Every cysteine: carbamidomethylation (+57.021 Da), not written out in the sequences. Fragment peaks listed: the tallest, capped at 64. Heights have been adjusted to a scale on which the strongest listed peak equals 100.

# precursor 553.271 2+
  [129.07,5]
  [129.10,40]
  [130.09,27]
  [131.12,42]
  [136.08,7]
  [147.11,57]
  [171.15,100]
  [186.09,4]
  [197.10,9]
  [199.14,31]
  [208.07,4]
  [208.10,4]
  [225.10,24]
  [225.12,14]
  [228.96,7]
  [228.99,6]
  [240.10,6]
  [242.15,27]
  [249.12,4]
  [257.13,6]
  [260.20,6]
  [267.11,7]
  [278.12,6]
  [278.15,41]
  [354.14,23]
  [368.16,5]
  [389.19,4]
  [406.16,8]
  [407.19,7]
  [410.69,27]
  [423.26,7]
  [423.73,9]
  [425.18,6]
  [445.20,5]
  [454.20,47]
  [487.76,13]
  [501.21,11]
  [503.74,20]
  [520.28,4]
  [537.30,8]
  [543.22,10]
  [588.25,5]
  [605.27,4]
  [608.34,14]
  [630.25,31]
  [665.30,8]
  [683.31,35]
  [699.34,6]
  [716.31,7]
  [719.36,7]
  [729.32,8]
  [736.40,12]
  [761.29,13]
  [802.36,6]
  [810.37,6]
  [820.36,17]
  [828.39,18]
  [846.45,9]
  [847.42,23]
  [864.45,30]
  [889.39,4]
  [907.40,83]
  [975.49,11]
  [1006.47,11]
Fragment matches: 171.15 -> a2+, 907.40 -> y7+, 147.11 -> y1+, 454.20 -> y7++, 278.15 -> y2+, 129.10 -> y1-H2O+, 683.31 -> y5+, 199.14 -> b2+, 130.09 -> y1-NH3+, 410.69 -> y6++, 225.10 -> internal SH, 354.14 -> internal SHE, 503.74 -> y8++, 828.39 -> b7+, 820.36 -> y6+, 501.21 -> internal SHEF, 1006.47 -> y8+, 543.22 -> internal HEFE, 197.10 -> internal SH-CO, 406.16 -> internal EFE, 665.30 -> y5-H2O+, 267.11 -> internal HE, 407.19 -> y3+, 810.37 -> b7-H2O+, 699.34 -> b6+, 802.36 -> y6-H2O+, 445.20 -> y7-H2O++, 889.39 -> y7-H2O+
Proposed sequence: VVSHEFEMK
Reliability: 99%
Modifications: none
Share of listed intensity explained: 65%
Bond coverage: 7 of 8
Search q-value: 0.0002
Precursor neutral mass: 1104.527 Da

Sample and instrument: Sample conditions: organism: Metallosphaera javensis and Candidatus Micrarchaeota ARM-1; material: whole cells; treatment: co-culture with symbiont ARM-1. Protease used: trypsin. Acquired on Orbitrap Exploris 480 with HCD.